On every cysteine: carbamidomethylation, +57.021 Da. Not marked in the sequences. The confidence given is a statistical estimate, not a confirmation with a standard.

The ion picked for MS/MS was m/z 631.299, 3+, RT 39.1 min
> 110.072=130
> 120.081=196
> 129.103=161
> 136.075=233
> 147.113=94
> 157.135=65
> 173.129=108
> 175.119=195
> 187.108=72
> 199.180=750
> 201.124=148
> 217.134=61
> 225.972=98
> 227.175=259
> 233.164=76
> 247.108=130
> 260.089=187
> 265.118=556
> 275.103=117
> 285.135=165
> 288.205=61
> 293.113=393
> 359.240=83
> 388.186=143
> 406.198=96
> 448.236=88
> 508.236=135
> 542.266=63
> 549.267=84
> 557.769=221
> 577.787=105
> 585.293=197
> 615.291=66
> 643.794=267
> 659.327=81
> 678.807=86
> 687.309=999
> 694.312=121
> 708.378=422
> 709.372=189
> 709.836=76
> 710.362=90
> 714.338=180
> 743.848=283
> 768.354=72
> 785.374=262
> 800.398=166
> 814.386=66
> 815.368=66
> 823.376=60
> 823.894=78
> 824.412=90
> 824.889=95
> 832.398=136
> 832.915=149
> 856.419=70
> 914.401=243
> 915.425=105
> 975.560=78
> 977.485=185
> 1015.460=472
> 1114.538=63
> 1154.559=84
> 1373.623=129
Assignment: EYLISGDVTEAEHCLR
How sure: 0.99
Lower-ranked matches: none close
PTMs: only the fixed ones
Molecular formula: C80H126N22O29S
Matched intensity: 64%
Bond coverage: 13 of 15
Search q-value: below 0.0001
Order taken from the database: E1-Y2, T9-E10
Marked peaks: 110.072 (immonium H), 136.075 (immonium Y), 173.129 (internal-IS-CO), 175.119 (y1), 199.180 (internal-LI-CO), 201.124 (internal-IS), 227.175 (internal-LI), 260.089 (internal-SGD), 265.118 (a2), 275.103 (b2-H2O), 288.205 (y2), 293.113 (b2), 388.186 (b3-H2O), 406.198 (b3), 448.236 (y3), 508.236 (y8^2+), 557.769 (y9^2+), 585.293 (y4), 615.291 (y10^2+), 643.794 (y11^2+), 678.807 (y12-NH3^2+), 687.309 (y12^2+), 714.338 (y5), 743.848 (y13^2+), 768.354 (y6-NH3), 785.374 (y6), 800.398 (y14^2+), 1015.460 (y8), 1114.538 (y9), 1373.623 (y12)

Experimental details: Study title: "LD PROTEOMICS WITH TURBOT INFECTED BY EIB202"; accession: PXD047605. Sample species: Scophthalmus maximus. Experimental condition: material: liver lipid droplets; time: 48 hours post-injection; treatment: PBS injection (control). The proteins had been digested by trypsin. For these measurements the instrument was Q Exactive HF and fragmentation was done by HCD.